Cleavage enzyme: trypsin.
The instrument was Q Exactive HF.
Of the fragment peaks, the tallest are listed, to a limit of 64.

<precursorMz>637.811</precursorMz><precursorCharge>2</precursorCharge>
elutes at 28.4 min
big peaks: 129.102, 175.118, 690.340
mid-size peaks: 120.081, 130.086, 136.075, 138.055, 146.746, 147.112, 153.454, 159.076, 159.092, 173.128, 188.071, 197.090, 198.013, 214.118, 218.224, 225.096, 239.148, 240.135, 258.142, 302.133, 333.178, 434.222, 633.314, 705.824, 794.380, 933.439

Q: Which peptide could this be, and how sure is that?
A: VNQGWGAQTGEK (99%)

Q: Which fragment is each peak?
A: y1-18 129.102 | y1-17 130.086 | y1 147.112 | imm W 159.092 | b2-17 197.090 | b2 214.118 | y2-18 258.142 | y3 333.178 | y4 434.222 | y6 633.314 | y7 690.340 | y9 933.439

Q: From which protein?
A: Uncharacterized protein C16A3.08c (ALT_1696, A0AAN4PGT7, Aspergillus lentulus), residues 125 to 136; it is shared, with other genes numbering 1.

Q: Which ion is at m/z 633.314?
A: What appears at m/z 633.314 is y6, namely the last 6 residues (AQTGEK), charge 1+.

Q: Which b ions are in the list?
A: b2.